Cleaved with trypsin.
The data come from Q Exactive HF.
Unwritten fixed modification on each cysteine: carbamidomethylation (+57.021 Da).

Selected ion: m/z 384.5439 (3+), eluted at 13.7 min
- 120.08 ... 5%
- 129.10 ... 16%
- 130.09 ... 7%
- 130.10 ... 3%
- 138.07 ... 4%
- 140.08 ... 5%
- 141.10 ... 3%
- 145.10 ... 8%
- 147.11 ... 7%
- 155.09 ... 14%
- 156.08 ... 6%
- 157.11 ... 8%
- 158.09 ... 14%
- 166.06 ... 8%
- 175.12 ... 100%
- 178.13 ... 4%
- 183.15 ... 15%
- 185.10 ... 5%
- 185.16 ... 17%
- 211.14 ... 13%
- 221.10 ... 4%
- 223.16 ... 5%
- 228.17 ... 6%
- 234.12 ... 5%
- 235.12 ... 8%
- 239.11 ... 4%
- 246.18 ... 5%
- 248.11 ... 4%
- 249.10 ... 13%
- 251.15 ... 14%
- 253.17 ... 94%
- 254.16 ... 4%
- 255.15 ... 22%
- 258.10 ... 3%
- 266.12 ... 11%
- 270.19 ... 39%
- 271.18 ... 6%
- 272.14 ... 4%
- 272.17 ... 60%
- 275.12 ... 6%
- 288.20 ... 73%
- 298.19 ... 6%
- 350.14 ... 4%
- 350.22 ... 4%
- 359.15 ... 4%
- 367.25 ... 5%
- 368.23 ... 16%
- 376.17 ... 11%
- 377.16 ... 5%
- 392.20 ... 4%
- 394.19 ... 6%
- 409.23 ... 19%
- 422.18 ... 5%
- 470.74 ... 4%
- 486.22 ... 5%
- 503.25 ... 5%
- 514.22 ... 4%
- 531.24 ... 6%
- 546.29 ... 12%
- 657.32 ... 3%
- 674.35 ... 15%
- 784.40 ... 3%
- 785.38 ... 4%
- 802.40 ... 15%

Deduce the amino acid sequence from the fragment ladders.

In neutral form, the 3+ precursor at m/z 384.5439 has a mass of 1150.610 Da.

y series, reading in from the C-terminus, initial value water plus a proton (19.018):
y1 175.12: +156.10 = R
y2 272.17: +97.05 = P
y3 409.23: +137.06 = H
y4 546.29: +137.06 = H
y5 674.35: +128.06 = Q
y6 802.40: +128.05 = Q
Subtracting the last y ion from MH+: 349.22 = residues not identified by this step

Result: <gap 349.22>QQHHPR, incomplete where a mass is shown.

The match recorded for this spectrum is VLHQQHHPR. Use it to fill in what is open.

Gap 349.22 -> VLH (349.211)
The peptide's calculated mass is 1150.611 Da.

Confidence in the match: confident, 99%
Fragment ions:
175.12,y1
272.17,y2
409.23,y3
546.29,y4
674.35,y5
802.40,y6
350.22,b3
157.11,y1-18
158.09,y1-17
254.16,y2-18
255.15,y2-17
392.20,y3-17
657.32,y5-17
785.38,y6-17
185.16,a2
394.19,int. HQQ
531.24,int. HQQH